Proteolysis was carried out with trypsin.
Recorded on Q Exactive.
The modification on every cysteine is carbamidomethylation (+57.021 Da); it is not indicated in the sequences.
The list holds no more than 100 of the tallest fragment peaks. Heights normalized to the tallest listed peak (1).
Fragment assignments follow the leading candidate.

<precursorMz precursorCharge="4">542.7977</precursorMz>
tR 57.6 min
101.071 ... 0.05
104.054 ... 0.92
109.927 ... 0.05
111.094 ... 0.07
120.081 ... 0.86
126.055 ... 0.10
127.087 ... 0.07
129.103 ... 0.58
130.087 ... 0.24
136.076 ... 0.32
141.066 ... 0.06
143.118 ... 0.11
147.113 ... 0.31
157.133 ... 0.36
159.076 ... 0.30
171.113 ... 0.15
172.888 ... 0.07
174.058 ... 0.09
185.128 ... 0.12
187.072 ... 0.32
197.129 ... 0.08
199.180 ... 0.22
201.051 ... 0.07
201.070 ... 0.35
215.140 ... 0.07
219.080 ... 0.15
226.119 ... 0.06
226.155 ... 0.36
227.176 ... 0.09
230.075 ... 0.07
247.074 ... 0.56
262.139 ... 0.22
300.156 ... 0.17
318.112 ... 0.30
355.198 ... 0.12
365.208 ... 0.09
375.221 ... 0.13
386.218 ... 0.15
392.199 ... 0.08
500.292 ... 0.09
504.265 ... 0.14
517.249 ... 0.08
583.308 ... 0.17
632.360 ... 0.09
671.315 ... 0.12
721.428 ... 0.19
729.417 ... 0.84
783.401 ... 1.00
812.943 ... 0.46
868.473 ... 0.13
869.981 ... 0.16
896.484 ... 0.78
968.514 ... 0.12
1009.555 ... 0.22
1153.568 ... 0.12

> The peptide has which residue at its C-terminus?
Lysine [K].

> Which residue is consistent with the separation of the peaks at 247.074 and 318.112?
The spacing of 71.038 matches alanine (A), whose residue mass is 71.037.

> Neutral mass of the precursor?
2167.162 Da, calculated as (m/z − 1.00728) × 4.

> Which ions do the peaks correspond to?
y1 at 147.113, y2 at 262.139, y3 at 375.221, y4 at 504.265, y5 at 632.360, y6 at 729.417, y6++ at 365.208, y14++ at 812.943, b2 at 247.074, b3 at 318.112, y1-H2O at 129.103, y1-NH3 at 130.087, a2 at 219.080, int(DAL) at 300.156, int(PKE) at 355.198, int(PKELD) at 583.308, imm(M) at 104.054

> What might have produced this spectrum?
MDALITERPADLLPKELDK
Chance of being right: 0.99